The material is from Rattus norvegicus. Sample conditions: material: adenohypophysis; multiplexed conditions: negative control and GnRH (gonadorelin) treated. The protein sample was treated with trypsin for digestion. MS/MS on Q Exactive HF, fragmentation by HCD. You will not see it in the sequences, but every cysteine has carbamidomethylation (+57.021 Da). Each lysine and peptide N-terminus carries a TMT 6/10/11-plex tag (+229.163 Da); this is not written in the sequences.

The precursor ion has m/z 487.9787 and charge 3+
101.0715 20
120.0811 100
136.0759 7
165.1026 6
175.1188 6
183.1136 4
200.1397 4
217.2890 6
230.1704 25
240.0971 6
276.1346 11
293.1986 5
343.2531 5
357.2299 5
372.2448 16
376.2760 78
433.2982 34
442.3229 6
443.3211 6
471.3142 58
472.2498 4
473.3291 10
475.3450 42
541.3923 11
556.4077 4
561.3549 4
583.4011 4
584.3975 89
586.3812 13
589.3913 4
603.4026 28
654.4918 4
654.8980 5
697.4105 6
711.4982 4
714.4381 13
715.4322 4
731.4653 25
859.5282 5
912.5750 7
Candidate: AAVLFQQVK [0.99]
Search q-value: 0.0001 | Source protein: WD repeat-containing protein 7 (Wdr7, Q9ERH3) | Position in protein: 739-747 | Organism: Rattus norvegicus
Assigned peaks: 101.0715 Imm-Q, 120.0811 Imm-F, 230.1704 whole tag, 276.1346 internal-FQ, 372.2448 b2, 376.2760 y1, 443.3211 a3, 471.3142 b3, 475.3450 y2, 584.3975 b4, 586.3812 y3-NH3, 603.4026 y3, 714.4381 y4-NH3, 731.4653 b5, 859.5282 b6